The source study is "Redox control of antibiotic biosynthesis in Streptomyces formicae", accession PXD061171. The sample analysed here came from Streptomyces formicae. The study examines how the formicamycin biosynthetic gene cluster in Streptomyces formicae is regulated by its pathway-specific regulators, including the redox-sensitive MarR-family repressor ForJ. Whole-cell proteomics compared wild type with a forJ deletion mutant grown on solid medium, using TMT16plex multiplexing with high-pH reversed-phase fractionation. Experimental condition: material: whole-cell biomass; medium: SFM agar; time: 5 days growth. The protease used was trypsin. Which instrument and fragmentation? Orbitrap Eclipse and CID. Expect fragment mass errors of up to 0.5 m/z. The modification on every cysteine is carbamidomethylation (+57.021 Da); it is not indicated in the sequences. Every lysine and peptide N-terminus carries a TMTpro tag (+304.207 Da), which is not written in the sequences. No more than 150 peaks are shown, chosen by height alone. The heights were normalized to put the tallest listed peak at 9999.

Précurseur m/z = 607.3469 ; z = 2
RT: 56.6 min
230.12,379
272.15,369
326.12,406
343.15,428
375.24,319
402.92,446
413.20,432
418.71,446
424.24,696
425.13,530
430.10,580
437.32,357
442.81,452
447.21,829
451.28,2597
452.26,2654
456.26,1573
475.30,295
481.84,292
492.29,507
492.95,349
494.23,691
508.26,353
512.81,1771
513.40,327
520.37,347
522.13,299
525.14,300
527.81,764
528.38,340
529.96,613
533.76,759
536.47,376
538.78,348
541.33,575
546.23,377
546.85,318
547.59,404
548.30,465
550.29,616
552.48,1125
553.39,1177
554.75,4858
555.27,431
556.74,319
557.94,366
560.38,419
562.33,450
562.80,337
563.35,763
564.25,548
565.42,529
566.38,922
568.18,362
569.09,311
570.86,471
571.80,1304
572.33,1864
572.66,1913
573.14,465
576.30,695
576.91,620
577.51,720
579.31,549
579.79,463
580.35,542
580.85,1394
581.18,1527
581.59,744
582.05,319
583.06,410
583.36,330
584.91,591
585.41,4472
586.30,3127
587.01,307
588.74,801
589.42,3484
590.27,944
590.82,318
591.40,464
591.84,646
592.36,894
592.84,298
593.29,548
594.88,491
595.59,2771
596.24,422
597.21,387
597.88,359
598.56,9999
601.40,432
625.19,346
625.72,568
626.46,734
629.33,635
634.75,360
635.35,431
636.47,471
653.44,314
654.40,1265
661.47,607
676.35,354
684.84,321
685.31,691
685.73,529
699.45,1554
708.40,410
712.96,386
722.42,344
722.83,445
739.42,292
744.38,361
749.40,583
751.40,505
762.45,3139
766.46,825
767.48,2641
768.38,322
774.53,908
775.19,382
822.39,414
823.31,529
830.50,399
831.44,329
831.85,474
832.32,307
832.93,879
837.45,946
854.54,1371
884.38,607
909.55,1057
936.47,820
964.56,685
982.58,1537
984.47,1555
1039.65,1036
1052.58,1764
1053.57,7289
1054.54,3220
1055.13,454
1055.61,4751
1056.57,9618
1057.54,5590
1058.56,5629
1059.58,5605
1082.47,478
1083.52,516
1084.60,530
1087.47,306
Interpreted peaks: 447.21 is y4, 560.38 is y5, 661.47 is y6, 762.45 is y7, 452.26 is b1, 553.39 is b2, 654.40 is b3, 767.48 is b4, 854.54 is b5, 982.58 is b6, 1039.65 is b7, 636.47 is b3-H2O, 964.56 is b6-H2O, 626.46 is a3, 598.56 is precursor-H2O++, 768.38 is b4 M+1
Call: FTTISQGR (prob. 99%)
Mods: only the fixed ones; Elemental formula: C47[13C]7H89N13[15N]2O16; Precursor mass error: +0.4 ppm; Bond coverage: 7 of 7; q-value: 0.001; Organism: Streptomyces formicae